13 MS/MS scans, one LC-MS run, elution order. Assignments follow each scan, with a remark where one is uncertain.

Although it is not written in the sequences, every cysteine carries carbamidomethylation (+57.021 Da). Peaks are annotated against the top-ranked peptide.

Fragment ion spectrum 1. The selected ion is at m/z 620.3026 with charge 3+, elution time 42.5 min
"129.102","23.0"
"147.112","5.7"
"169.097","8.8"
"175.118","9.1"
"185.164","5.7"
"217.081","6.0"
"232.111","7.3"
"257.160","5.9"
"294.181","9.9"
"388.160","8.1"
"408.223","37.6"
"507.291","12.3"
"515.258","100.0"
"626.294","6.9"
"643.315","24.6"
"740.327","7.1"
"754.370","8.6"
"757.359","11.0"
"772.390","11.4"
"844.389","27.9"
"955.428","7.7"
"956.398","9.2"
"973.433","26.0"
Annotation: y1 at 175.118; y4 at 515.258; y5 at 643.315; y6 at 757.359; y7 at 844.389; y8 at 973.433; b7 at 772.390; y5-NH3 at 626.294; y6-NH3 at 740.327; y8-H2O at 955.428; b7-H2O at 754.370; int(ES) at 217.081
ID: IDKVNDSIESNQPNER at M+1
Confidence in the match: strong, 90%
PTMs: none
Intensity explained: 65%

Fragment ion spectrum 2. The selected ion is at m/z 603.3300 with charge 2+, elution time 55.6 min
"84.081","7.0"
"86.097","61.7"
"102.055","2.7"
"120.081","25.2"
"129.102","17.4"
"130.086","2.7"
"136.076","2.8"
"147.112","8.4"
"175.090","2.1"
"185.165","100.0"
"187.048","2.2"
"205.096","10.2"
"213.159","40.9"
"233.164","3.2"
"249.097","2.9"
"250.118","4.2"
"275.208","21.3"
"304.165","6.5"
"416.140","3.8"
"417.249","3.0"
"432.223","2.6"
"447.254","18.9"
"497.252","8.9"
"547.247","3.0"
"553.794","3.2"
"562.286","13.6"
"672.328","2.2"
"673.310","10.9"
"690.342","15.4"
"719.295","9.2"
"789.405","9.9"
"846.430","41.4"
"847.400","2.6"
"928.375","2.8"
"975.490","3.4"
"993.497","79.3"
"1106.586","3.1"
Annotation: y1 at 147.112; y2 at 275.208; y4 at 447.254; y5 at 562.286; y6 at 690.342; y7 at 789.405; y8 at 846.430; y9 at 993.497; y9²⁺ at 497.252; y10 at 1106.586; y10²⁺ at 553.794; b2 at 213.159; b4 at 417.249; y1-H2O at 129.102; y1-NH3 at 130.086; y6-H2O at 672.328; y6-NH3 at 673.310; y9-H2O at 975.490; a2 at 185.165; int(FG) at 205.096; int(FGV) at 304.165; int(QDGD) at 416.140; int(FGVQ) at 432.223; immonium K-NH3 at 84.081; immonium L/I at 86.097; immonium F at 120.081
ID: VIFGVQDGDKK
Confidence in the match: very strong, 99%
PTMs: none
Intensity explained: 93%

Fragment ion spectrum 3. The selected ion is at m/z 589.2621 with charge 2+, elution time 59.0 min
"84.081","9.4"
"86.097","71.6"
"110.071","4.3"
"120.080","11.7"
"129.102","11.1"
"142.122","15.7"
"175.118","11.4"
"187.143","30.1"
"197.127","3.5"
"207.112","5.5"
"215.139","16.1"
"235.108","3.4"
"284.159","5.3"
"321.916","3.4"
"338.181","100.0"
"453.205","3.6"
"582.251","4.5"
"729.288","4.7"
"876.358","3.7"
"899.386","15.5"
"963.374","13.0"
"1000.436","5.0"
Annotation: y1 at 175.118; y2 at 338.181; y3 at 453.205; y4 at 582.251; y5 at 729.288; y6 at 876.358; y7 at 963.374; b2 at 215.139; y7-CH4SO at 899.386; y8-CH4SO at 1000.436; b2-H2O at 197.127; b3-H2O at 284.159; a2 at 187.143; int(SF-CO) at 207.112; int(SF) at 235.108; immonium L/I at 86.097; immonium F at 120.080
ID: ITSFM(+15.99)EN(+0.98)YR
Confidence in the match: very strong, 99%
PTMs: oxidation on M5 and deamidation on N7
Intensity explained: 88%

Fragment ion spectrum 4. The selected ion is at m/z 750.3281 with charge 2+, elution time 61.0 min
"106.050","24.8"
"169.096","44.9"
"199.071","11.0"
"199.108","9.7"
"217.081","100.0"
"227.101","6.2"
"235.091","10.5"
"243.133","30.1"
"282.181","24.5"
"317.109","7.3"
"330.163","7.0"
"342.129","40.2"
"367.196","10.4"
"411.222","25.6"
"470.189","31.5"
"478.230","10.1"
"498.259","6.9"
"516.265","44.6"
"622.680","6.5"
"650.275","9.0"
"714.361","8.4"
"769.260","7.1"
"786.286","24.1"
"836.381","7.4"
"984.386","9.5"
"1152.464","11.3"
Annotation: y1 at 106.050; y2 at 235.091; y5 at 516.265; y7 at 714.361; b3 at 317.109; b7 at 786.286; b9 at 984.386; b11 at 1152.464; y2-H2O at 217.081; y3-H2O at 330.163; y5-H2O at 498.259; b7-NH3 at 769.260; int(PA) at 169.096; int(PT) at 199.108; int(PE) at 227.101; int(IE) at 243.133; int(PAI) at 282.181; int(PED) at 342.129; int(PTPA) at 367.196; int(PAIE) at 411.222; int(PEDQ) at 470.189
ID: DSNPEDQPTPAIES
Confidence in the match: strong, 90%
PTMs: none
Intensity explained: 92%

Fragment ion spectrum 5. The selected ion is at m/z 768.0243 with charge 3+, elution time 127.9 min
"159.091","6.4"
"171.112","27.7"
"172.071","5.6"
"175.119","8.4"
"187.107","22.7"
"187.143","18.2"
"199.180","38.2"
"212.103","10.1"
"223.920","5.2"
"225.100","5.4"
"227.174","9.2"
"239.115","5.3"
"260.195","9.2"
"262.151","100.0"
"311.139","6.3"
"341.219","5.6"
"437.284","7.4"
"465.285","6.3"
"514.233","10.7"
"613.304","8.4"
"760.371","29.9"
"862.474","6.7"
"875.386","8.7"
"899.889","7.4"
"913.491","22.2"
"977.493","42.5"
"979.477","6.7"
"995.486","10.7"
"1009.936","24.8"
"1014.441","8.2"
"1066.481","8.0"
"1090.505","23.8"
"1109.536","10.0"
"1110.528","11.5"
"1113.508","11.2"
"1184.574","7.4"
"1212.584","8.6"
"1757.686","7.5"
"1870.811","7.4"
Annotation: y1 at 175.119; y2 at 262.151; y4 at 514.233; y5 at 613.304; y6 at 760.371; y7 at 875.386; y9 at 1090.505; y15²⁺ at 899.889; y17²⁺ at 1009.936; y18²⁺ at 1066.481; b2 at 171.112; b4 at 341.219; b9 at 1014.441; b10 at 1113.508; b11 at 1212.584; a11 at 1184.574; int(VS) at 187.107; int(IL-CO) at 199.180; int(IL) at 227.174
ID: GILGYTEEEVVSQDFVHDSR with a sodium ion in place of a proton (+21.982 Da); the site is not settled
Confidence in the match: strong, 90%

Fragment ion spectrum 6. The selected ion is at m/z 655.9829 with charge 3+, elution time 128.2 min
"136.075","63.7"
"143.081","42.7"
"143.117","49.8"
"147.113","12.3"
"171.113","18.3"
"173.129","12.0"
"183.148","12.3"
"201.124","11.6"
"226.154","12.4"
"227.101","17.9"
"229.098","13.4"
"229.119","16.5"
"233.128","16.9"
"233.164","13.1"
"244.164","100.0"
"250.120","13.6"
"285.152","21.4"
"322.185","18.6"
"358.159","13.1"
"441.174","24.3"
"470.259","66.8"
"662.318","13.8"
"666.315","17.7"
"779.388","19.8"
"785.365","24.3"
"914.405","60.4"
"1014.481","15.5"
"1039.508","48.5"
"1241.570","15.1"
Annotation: y1 at 147.113; y2 at 244.164; y4 at 470.259; y7 at 785.365; y8 at 914.405; y11 at 1241.570; b2 at 171.113; b3 at 285.152; y2-H2O at 226.154; a2 at 143.117; int(VE-CO) at 201.124; int(EP) at 227.101; int(PM) at 229.098; int(VE) at 229.119; int(VEE) at 358.159; int(NYY) at 441.174; immonium Y at 136.075
ID: GLNYYLPMVEEGEPEPK at M+1
Confidence in the match: very strong, 99%
PTMs: none
Intensity explained: 69%

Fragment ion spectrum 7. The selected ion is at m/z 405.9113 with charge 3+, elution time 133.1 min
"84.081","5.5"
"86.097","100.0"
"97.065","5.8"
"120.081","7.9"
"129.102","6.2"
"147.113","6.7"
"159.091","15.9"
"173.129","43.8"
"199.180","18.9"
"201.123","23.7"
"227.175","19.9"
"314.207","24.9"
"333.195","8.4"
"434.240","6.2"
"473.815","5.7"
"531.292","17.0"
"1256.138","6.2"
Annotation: y1 at 147.113; y2 at 333.195; y3 at 434.240; y4 at 531.292; b2 at 201.123; b3 at 314.207; y1-H2O at 129.102; a2 at 173.129; int(LL-CO) at 199.180; int(LL) at 227.175; immonium K-NH3 at 84.081; immonium L/I at 86.097; immonium W at 159.091
ID: SLLLIGSPTWK at M+1
Confidence in the match: very strong, 99%
PTMs: none
Intensity explained: 92%

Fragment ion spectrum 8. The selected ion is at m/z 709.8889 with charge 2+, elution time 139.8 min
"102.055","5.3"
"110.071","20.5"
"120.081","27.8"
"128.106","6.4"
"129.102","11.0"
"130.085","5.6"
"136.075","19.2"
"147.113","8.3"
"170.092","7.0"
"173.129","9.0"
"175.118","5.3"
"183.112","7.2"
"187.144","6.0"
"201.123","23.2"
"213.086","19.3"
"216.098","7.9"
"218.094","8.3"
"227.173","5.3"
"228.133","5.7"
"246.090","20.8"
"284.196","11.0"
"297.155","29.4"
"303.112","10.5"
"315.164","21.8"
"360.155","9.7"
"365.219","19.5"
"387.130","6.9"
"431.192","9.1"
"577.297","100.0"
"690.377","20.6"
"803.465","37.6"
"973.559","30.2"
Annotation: y1 at 147.113; y3 at 365.219; y5 at 577.297; y6 at 690.377; y7 at 803.465; y9 at 973.559; b2 at 201.123; b3 at 315.164; y1-H2O at 129.102; y1-NH3 at 130.085; b2-H2O at 183.112; b3-H2O at 297.155; a2 at 173.129; int(PD) at 213.086; int(TN) at 216.098; int(NM-CO) at 218.094; int(II) at 227.173; int(NM) at 246.090; int(GII) at 284.196; int(NMG) at 303.112; int(PDF) at 360.155; int(PDFA) at 431.192; immonium F at 120.081
ID: VTNMGIIIPDFAK
Confidence in the match: very strong, 99%
PTMs: none
Intensity explained: 85%

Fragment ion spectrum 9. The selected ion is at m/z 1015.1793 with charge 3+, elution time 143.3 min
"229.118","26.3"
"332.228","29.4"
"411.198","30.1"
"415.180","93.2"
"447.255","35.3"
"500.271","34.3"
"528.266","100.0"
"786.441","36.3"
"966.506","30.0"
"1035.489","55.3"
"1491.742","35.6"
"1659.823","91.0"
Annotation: y3 at 332.228; y4 at 447.255; y10 at 1035.489; y15 at 1491.742; y17 at 1659.823; b2 at 229.118; b4 at 415.180; b5 at 528.266; a5 at 500.271
ID: DIEGLLSNLSVGGGAPAASAQVATETADDGKK at M+1
Confidence in the match: strong, 90%
PTMs: none
Intensity explained: 84%

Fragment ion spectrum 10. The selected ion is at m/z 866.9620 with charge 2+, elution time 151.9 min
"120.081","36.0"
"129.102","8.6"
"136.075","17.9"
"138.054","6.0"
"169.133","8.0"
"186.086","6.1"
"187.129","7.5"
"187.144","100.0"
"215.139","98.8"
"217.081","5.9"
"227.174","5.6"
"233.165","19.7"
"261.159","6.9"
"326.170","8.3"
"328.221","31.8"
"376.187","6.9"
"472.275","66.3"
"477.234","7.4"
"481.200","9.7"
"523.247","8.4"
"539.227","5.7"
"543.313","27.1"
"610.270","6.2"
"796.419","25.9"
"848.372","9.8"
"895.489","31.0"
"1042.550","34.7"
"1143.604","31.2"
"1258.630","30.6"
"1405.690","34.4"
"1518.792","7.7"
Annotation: y4 at 472.275; y5 at 543.313; y8 at 796.419; y9 at 895.489; y10 at 1042.550; y11 at 1143.604; y12 at 1258.630; y13 at 1405.690; y14 at 1518.792; b2 at 215.139; b3 at 328.221; y1-H2O at 129.102; a2 at 187.144; int(DT) at 217.081; int(IL) at 227.174; int(LF-CO) at 233.165; int(LF) at 261.159; int(PVE) at 326.170; int(LFD) at 376.187; int(LFDT) at 477.234; immonium F at 120.081
ID: TILFDTFVN(-17.03)GVAPVEK
Confidence in the match: moderate, 70%

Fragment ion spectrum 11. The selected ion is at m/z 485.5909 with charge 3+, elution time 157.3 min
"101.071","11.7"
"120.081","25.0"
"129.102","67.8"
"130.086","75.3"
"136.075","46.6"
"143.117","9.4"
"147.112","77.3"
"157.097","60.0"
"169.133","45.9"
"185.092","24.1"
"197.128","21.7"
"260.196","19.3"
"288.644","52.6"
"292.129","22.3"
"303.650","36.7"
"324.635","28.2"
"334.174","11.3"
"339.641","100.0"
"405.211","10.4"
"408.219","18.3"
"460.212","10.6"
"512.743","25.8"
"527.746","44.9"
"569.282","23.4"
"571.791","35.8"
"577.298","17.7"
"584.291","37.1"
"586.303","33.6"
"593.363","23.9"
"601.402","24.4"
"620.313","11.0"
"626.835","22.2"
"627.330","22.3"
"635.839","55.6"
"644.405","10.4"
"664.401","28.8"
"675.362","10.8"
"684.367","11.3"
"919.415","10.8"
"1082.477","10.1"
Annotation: y1 at 147.112; y2 at 260.196; y5 at 593.363; y6 at 664.401; y10²⁺ at 586.303; y11²⁺ at 635.839; y12²⁺ at 684.367; b2 at 185.092; b9 at 919.415; b10 at 1082.477; y1-H2O at 129.102; y1-NH3 at 130.086; y10-H2O²⁺ at 577.298; y11-H2O²⁺ at 626.835; y11-NH3²⁺ at 627.330; y12-H2O²⁺ at 675.362; a2 at 157.097; int(PV-CO) at 169.133; int(PV) at 197.128; int(AGY) at 292.129; int(GYL) at 334.174; int(IAGY) at 405.211; immonium Q at 101.071; immonium Y at 136.075
ID: SPVLQDIAGYLLK with a calcium ion in place of two protons (+37.947 Da) (unlocalised)
Confidence in the match: strong, 90%

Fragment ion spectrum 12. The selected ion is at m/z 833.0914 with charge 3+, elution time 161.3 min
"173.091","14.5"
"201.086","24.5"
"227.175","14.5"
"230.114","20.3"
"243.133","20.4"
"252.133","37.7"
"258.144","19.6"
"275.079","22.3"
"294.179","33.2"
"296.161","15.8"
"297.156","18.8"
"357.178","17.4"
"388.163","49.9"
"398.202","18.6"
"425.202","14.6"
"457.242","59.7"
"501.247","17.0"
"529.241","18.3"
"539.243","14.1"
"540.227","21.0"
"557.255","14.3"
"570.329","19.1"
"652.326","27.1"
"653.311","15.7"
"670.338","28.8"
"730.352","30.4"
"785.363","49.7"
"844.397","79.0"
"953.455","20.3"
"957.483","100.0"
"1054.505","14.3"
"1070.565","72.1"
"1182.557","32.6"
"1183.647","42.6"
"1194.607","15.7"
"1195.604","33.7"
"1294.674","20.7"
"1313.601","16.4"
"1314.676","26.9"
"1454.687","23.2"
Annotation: y2 at 294.179; y3 at 457.242; y4 at 570.329; y5 at 730.352; y6 at 844.397; y7 at 957.483; y8 at 1070.565; y9 at 1183.647; y10 at 1314.676; b2 at 201.086; b5 at 557.255; b6 at 670.338; b7 at 785.363; b9 at 953.455; b10 at 1054.505; b11 at 1182.557; b12 at 1313.601; b3-H2O at 296.161; b4-H2O at 425.202; b5-H2O at 539.243; b5-NH3 at 540.227; b6-H2O at 652.326; b6-NH3 at 653.311; a2 at 173.091; int(LI) at 227.175; int(TQ) at 230.114; int(LE) at 243.133; int(NC) at 275.079; int(LNC) at 388.163; int(PATQ) at 398.202; int(ILNC) at 501.247; int(PATQM) at 529.241
ID: EALENIDPATQMLILNCIYFK at M+1
Confidence in the match: very strong, 99%
PTMs: only the fixed ones
Intensity explained: 84%

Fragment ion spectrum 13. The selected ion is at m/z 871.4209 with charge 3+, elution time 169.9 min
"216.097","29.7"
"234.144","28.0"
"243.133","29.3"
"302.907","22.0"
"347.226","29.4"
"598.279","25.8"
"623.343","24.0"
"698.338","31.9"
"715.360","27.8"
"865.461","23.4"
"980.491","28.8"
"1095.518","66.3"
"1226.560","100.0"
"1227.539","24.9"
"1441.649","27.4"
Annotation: y2 at 234.144; y3 at 347.226; y5 at 623.343; y7 at 865.461; y8 at 980.491; y9 at 1095.518; y10 at 1226.560; y12 at 1441.649; b7 at 715.360; b6-H2O at 598.279; b7-NH3 at 698.338; int(NT) at 216.097; int(EL) at 243.133
ID: SANTELVLETLSQMDDLEEFLSK
Confidence in the match: strong, 90%
PTMs: none
Intensity explained: 91%

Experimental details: Digestion of the proteins employed trypsin. Spectra were acquired on Q Exactive Plus.